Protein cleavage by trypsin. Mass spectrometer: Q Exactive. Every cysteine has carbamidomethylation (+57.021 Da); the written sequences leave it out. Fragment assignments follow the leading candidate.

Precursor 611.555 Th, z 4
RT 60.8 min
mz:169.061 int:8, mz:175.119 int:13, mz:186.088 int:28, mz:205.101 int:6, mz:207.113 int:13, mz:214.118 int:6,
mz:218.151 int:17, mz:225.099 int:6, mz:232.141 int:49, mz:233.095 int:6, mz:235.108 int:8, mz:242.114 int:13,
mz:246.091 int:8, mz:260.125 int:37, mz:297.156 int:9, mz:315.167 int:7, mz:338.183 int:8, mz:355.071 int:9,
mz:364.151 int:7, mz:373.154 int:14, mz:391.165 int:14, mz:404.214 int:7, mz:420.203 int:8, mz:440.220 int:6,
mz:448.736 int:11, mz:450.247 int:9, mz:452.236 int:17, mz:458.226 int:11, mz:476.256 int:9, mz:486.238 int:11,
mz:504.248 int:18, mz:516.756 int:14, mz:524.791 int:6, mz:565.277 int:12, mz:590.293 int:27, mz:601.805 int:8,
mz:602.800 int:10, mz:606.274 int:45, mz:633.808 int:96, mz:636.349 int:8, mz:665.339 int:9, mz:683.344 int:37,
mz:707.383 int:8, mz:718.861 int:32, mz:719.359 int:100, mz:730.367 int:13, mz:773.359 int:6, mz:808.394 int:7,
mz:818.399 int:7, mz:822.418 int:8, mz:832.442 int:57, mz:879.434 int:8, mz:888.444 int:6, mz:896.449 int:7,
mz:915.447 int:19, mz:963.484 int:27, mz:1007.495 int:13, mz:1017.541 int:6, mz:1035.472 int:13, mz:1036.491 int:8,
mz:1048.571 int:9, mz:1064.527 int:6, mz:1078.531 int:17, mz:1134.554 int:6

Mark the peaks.
mz,ion
169.061,b2-NH3
175.119,y1
186.088,b2
207.113,int. SF-CO
225.099,int. SH
232.141,y2
235.108,int. SF
297.156,int. NIS-H2O
315.167,int. NIS
338.183,int. ISH
364.151,int. SFE
440.220,b9++
452.236,y8++
486.238,y4-NH3
504.248,b10++
516.756,y9++
590.293,y10++
633.808,y11++
636.349,b6
683.344,y12++
707.383,b7
718.861,y13++
773.359,y7-NH3
822.418,b8
879.434,b9
1007.495,b10
1078.531,b11

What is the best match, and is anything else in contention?
ANISHLADGQAVSFEIETGRDGR
Probability correct: 99%

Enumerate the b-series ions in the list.
b2, b6, b7, b8, b9, b10 and b11.

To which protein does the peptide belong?
Cold-shock DNA-binding protein family (Pden_3653, A1B876), residues 49 to 71.

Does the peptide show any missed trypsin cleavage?
Yes: after R20 (1 in all).

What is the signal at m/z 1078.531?
The ion observed at m/z 1078.531 is b11. It represents the first 11 residues (ANISHLADGQA), charge 1+.